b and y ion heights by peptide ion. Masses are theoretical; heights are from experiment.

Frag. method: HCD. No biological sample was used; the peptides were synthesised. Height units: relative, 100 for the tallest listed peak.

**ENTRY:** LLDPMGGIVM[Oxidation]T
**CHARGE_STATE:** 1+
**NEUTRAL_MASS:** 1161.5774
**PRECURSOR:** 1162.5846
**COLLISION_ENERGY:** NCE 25
x 267.101; int 8; ion y2
x 366.169; int 9; ion y3
x 479.253; int 4; ion y4
x 536.275; int 5; ion y5
x 570.296; int 5; ion b5
x 593.296; int 18; ion y6
x 627.317; int 10; ion b6
x 684.339; int 31; ion b7
x 797.423; int 100; ion b8
x 821.390; int 97; ion y8
x 896.491; int 78; ion b9
x 936.417; int 35; ion y9
x 1043.526; int 56; ion b10
END

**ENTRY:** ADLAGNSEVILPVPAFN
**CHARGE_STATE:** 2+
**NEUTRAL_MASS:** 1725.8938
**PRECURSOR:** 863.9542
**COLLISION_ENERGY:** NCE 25
x 280.129; int 11; ion y2
x 300.155; int 2; ion b3
x 351.166; int 1; ion y3
x 371.193; int 2; ion b4
x 448.219; int 100; ion y4
x 542.257; int 2; ion b6
x 547.287; int 1; ion y5
x 629.289; int 3; ion b7
x 644.340; int 31; ion y6
x 757.424; int 27; ion y7
x 758.332; int 2; ion b8
x 857.400; int 14; ion b9
x 870.508; int 2; ion y8
x 969.577; int 1; ion y9
x 970.484; int 25; ion b10
x 1083.568; int 28; ion b11
x 1180.621; int 3; ion b12
x 1279.689; int 22; ion b13
x 1447.779; int 2; ion b15
END

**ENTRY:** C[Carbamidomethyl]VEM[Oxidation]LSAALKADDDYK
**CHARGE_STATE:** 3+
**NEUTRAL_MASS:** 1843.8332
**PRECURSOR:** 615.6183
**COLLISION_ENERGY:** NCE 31
x 147.113; int 48; ion y1
x 260.106; int 53; ion b2
x 310.176; int 100; ion y2
x 389.149; int 16; ion b3
x 425.203; int 7; ion y3
x 484.240; int 7; ion y8^2
x 519.759; int 5; ion y9^2
x 536.184; int 5; ion b4
x 555.277; int 7; ion y10^2
x 598.793; int 9; ion y11^2
x 655.335; int 17; ion y12^2
x 726.294; int 48; ion y6
x 728.853; int 17; ion y13^2
x 793.374; int 69; ion y14^2
x 854.389; int 36; ion y7
x 967.473; int 25; ion y8
x 1038.510; int 20; ion y9
x 1109.547; int 8; ion y10
x 1196.579; int 27; ion y11
x 1309.663; int 6; ion y12
END

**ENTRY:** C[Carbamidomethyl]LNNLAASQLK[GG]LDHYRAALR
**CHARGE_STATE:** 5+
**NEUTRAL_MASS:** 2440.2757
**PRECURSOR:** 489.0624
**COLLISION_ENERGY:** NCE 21
x 274.122; int 2; ion b2
x 375.224; int 1; ion y6^2
x 388.165; int 3; ion b3
x 443.754; int 4; ion y7^2
x 452.921; int 3; ion y10^3
x 490.616; int 4; ion y11^3
x 501.267; int 3; ion y8^2
x 502.208; int 52; ion b4
x 533.302; int 4; ion y12^3
x 557.809; int 5; ion y9^2
x 562.313; int 33; ion y13^3
x 585.992; int 100; ion y14^3
x 609.671; int 89; ion y15^3
x 615.292; int 20; ion b5
x 678.878; int 7; ion y10^2
x 686.329; int 3; ion b6
x 735.420; int 7; ion y11^2
x 799.450; int 3; ion y12^2
x 842.966; int 2; ion y13^2
END

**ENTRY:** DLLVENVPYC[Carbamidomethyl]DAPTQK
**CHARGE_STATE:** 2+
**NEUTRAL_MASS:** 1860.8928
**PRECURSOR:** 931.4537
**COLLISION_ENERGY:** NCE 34
x 147.113; int 3; ion y1
x 229.118; int 100; ion b2
x 275.171; int 9; ion y2
x 342.202; int 68; ion b3
x 376.219; int 7; ion y3
x 441.271; int 13; ion b4
x 473.272; int 73; ion y4
x 540.245; int 4; ion y9^2
x 544.309; int 34; ion y5
x 570.313; int 5; ion b5
x 659.336; int 8; ion y6
x 684.356; int 4; ion b6
x 783.425; int 8; ion b7
x 819.367; int 12; ion y7
x 982.430; int 5; ion y8
x 1079.483; int 81; ion y9
x 1178.551; int 6; ion y10
x 1292.594; int 4; ion y11
x 1421.637; int 5; ion y12
END

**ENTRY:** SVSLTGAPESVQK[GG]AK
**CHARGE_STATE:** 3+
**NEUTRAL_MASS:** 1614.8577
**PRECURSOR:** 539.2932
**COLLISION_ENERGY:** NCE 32
x 147.113; int 5; ion y1
x 187.108; int 37; ion b2
x 218.150; int 7; ion y2
x 274.140; int 10; ion b3
x 294.677; int 2; ion y4^2
x 460.288; int 18; ion y3
x 488.271; int 1; ion b5
x 500.775; int 95; ion y8^2
x 536.293; int 7; ion y9^2
x 564.804; int 2; ion y10^2
x 588.346; int 30; ion y4
x 615.328; int 8; ion y11^2
x 616.330; int 4; ion b7
x 687.415; int 11; ion y5
x 715.386; int 2; ion y13^2
x 774.447; int 36; ion y6
x 842.425; int 1; ion b9
x 903.489; int 16; ion y7
x 1000.542; int 100; ion y8
x 1071.579; int 5; ion y9
x 1128.601; int 14; ion y10
x 1229.648; int 7; ion y11
END

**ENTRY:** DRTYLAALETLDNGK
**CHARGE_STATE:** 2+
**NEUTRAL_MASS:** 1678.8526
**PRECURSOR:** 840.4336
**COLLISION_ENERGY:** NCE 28
x 147.113; int 19; ion y1
x 204.134; int 34; ion y2
x 318.177; int 75; ion y3
x 433.204; int 38; ion y4
x 536.246; int 5; ion b4
x 546.288; int 15; ion y5
x 647.336; int 27; ion y6
x 649.330; int 21; ion b5
x 720.367; int 21; ion b6
x 767.381; int 6; ion b14^2
x 776.378; int 31; ion y7
x 782.920; int 100; ion y14^2
x 791.405; int 29; ion b7
x 889.463; int 7; ion y8
x 904.489; int 52; ion b8
x 960.500; int 18; ion y9
x 1031.537; int 15; ion y10
x 1033.531; int 51; ion b9
x 1134.579; int 19; ion b10
x 1247.663; int 35; ion b11
x 1362.690; int 56; ion b12
x 1476.733; int 17; ion b13
x 1533.754; int 11; ion b14
END

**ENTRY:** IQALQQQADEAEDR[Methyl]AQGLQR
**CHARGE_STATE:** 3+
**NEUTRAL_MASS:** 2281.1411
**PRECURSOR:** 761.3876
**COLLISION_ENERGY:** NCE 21
x 242.150; int 36; ion b2
x 313.187; int 22; ion b3
x 426.271; int 11; ion b4
x 554.330; int 6; ion b5
x 643.826; int 5; ion y11^2
x 682.388; int 3; ion b6
x 701.339; int 5; ion y12^2
x 736.858; int 7; ion y13^2
x 800.887; int 14; ion y14^2
x 864.917; int 26; ion y15^2
x 928.946; int 41; ion y16^2
x 985.488; int 29; ion y17^2
x 1021.006; int 100; ion y18^2
END

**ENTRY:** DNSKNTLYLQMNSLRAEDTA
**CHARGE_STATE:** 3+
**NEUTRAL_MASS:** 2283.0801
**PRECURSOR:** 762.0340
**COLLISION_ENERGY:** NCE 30
x 191.103; int 46; ion y2
x 230.077; int 34; ion b2
x 387.193; int 15; ion b7^2
x 468.725; int 15; ion b8^2
x 525.267; int 11; ion b9^2
x 660.295; int 35; ion b6
x 662.310; int 30; ion y6
x 756.362; int 30; ion y13^2
x 773.379; int 80; ion b7
x 775.394; int 47; ion y7
x 862.427; int 44; ion y8
x 863.427; int 17; ion y15^2
x 936.442; int 76; ion b8
x 976.469; int 100; ion y9
x 1047.500; int 21; ion b18^2
x 1049.526; int 25; ion b9
x 1107.510; int 84; ion y10
x 1235.568; int 42; ion y11
END

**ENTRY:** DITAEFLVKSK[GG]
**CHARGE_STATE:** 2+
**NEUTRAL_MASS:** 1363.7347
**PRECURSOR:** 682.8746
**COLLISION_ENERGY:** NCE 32
x 229.118; int 55; ion b2
x 261.156; int 26; ion y1
x 330.166; int 38; ion b3
x 348.188; int 46; ion y2
x 401.203; int 12; ion b4
x 418.255; int 2; ion y6^2
x 476.283; int 100; ion y3
x 530.246; int 20; ion b5
x 568.819; int 2; ion y9^2
x 575.351; int 84; ion y4
x 625.361; int 3; ion y10^2
x 677.314; int 15; ion b6
x 688.435; int 61; ion y5
x 790.398; int 7; ion b7
x 835.504; int 81; ion y6
x 889.467; int 2; ion b8
x 964.546; int 51; ion y7
x 1035.583; int 36; ion y8
x 1104.594; int 2; ion b10
x 1136.631; int 32; ion y9
END